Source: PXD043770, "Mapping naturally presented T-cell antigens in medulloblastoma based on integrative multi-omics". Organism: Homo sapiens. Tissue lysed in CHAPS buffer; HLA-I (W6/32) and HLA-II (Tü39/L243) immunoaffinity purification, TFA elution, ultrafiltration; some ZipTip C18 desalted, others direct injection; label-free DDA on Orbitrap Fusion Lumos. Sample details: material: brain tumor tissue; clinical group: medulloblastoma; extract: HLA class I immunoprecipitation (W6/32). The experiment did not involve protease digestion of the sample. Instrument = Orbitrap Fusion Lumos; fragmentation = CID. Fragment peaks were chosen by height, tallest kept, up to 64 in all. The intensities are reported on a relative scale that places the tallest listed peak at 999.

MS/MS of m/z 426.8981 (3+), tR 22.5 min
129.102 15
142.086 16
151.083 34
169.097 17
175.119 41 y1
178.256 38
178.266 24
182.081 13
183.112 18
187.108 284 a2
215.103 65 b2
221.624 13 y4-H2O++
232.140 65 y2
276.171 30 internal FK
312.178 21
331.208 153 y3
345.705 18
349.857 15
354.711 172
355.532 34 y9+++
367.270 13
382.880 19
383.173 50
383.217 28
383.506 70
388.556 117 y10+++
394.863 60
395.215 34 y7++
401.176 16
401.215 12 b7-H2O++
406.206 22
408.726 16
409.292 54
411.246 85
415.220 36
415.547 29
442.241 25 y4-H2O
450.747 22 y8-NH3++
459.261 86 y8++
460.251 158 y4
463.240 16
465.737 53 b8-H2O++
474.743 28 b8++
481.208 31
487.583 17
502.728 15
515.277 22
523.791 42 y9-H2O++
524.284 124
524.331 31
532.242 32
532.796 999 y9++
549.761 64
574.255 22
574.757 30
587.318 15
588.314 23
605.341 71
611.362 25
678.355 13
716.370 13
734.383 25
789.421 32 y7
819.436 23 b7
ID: DVFKSNKEVGR
Confidence in the match: 0.99
Mods: none | Theoretical neutral mass: 1277.6728 Da | Precursor error: -0.3 ppm | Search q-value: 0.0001 | Taxon: Homo sapiens | Observed mass: 1277.672 Da | Order not shown by the fragments: S5-K7
Likely interfering peptide: SGPSIVHR (2+, m/z 426.74): y2 312.178, y3 411.246, y4 524.331, y5 611.362, b7 678.355